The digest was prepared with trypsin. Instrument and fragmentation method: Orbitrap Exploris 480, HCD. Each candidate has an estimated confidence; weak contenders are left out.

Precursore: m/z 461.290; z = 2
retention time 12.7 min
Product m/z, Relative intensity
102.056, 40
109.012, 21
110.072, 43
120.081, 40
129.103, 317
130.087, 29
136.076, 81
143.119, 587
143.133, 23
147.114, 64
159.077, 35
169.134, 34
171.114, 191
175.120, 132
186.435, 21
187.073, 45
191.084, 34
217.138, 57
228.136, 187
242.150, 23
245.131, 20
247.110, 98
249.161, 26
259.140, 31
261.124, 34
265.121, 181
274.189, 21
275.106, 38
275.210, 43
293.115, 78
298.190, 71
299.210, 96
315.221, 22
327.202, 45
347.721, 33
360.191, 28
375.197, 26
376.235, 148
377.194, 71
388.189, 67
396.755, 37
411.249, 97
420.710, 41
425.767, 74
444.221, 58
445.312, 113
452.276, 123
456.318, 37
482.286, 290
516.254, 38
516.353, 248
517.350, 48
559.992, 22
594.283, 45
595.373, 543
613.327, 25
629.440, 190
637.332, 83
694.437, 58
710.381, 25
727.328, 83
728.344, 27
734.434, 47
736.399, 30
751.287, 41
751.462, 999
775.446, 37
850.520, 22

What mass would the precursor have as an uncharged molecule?
920.565 Da, the result of (m/z minus 1.00728) times 2.

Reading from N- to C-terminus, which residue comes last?
R, that is, arginine.

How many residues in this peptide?
The peptide has 9 residues.

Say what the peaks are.
immonium H at 110.072 | a2 at 143.119 | b2 at 171.114 | y1 at 175.120 | b3 at 228.136 | y2 at 274.189 | y5 2+ at 298.190 | a4 at 299.210 | b4 at 327.202 | y6 2+ at 347.721 | y7 2+ at 376.235 | y3 at 411.249 | y8 2+ at 425.767 | p-H2O 2+ at 452.276 | y4 at 482.286 | y5 at 595.373 | y6 at 694.437 | y7-NH3 at 734.434 | y7 at 751.462 | y8 at 850.520

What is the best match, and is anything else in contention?
AVGVLAHVR
ID confidence: 0.99